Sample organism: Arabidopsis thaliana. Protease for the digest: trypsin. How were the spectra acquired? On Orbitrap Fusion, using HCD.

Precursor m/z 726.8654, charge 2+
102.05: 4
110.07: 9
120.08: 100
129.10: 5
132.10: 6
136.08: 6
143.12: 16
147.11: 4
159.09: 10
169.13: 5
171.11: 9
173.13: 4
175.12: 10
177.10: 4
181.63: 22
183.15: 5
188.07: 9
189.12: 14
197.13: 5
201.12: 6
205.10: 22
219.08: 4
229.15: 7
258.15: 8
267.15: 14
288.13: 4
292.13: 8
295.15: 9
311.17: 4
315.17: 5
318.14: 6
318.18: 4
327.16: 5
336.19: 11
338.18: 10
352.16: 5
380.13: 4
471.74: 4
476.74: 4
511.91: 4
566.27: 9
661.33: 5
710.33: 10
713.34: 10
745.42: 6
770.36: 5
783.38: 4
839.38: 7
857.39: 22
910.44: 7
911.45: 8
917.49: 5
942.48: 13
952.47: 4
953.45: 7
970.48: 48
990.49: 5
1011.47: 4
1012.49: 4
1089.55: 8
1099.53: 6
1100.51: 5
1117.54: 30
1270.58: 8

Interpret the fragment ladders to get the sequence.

The precursor at m/z 726.8654, charge 2+, has a neutral mass of 1451.716 Da.

Start at 19.018 (water plus a proton) and follow the y series from the C-terminus:
y1 132.10: +113.08 = L/I
y2 189.12: +57.02 = G
y3 336.19: +147.07 = F
Mass difference, last y ion to MH+: 1116.53 = a gap, not read here

Start at 1.007 (a proton) and follow the b series from the N-terminus:
b2 201.12: +200.11 = possibly L/I + S, or T + V
b3 338.18: +137.06 = H
b5 566.27: +228.09 = possibly M + P, or N + N
b6 713.34: +147.07 = F
b8 857.39: +144.05 = possibly G + S
b9 970.48: +113.09 = L/I
b10 1117.54: +147.06 = F
The gap from the last b ion to the whole peptide (MH+, less water) is 317.17, which corresponds to a gap, not read here

Reading, N- to C-terminus: [200.11]H[228.09]F[144.05]LFFGL (unresolved stretches are given as masses). Leu and Ile weigh the same, so both are written L.

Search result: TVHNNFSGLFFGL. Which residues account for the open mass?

The gap of 200.11 is TV, calculated 200.116.
The gap of 228.09 is NN, calculated 228.086.
The gap of 144.05 is SG, calculated 144.053.
Total: 1451.720 Da calculated, 1451.716 Da from the precursor.

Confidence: 99%
Explained peaks:
132.10 y1
189.12 y2
336.19 y3
201.12 b2
338.18 b3
566.27 b5
713.34 b6
857.39 b8
970.48 b9
1117.54 b10
661.33 b12++
171.11 y2-H2O
318.18 y3-H2O
839.38 b8-H2O
952.47 b9-H2O
953.45 b9-NH3
476.74 b9-H2O++
1099.53 b10-H2O
1100.51 b10-NH3
173.13 a2
942.48 a9
1089.55 a10
177.10 int. FG-CO
205.10 int. FG
258.15 int. SGL
267.15 int. FF-CO
292.13 int. FSG
295.15 int. FF
352.16 int. FFG
110.07 imm. H
120.08 imm. F